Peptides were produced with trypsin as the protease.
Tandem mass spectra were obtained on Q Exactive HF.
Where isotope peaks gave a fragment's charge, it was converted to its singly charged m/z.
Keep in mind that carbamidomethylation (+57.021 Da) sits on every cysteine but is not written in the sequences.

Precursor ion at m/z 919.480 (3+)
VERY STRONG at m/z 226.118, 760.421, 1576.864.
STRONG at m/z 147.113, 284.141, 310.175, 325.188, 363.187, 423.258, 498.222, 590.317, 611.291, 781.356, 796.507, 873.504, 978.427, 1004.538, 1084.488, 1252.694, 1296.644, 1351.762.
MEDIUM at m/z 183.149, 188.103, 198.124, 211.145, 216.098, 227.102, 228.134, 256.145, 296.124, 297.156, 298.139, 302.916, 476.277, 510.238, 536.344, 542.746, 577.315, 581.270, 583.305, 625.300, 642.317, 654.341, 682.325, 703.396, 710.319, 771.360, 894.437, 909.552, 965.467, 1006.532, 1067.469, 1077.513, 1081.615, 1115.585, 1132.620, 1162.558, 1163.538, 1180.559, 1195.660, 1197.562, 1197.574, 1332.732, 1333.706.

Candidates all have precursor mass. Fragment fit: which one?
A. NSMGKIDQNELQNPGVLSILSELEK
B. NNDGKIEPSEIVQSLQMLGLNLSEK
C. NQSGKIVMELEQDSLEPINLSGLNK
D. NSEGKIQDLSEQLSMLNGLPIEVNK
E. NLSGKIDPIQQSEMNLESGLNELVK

B

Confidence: 0.99
Fragment assignments: 760.421 -> y7, 1004.538 -> y9, 873.504 -> y8, 363.187 -> y3, 590.317 -> y5, 1084.488 -> b10, 1296.644 -> b12, 147.113 -> y1, 1132.620 -> y10, 1115.585 -> y10-17, 771.360 -> b7, 1197.574 -> b11, 654.341 -> int(PSEIVQ), 542.746 -> b10^2, 1180.559 -> b11-17, 1332.732 -> y12, 703.396 -> y6, 642.317 -> b6, 476.277 -> y4, 1067.469 -> b10-17, 625.300 -> b6-17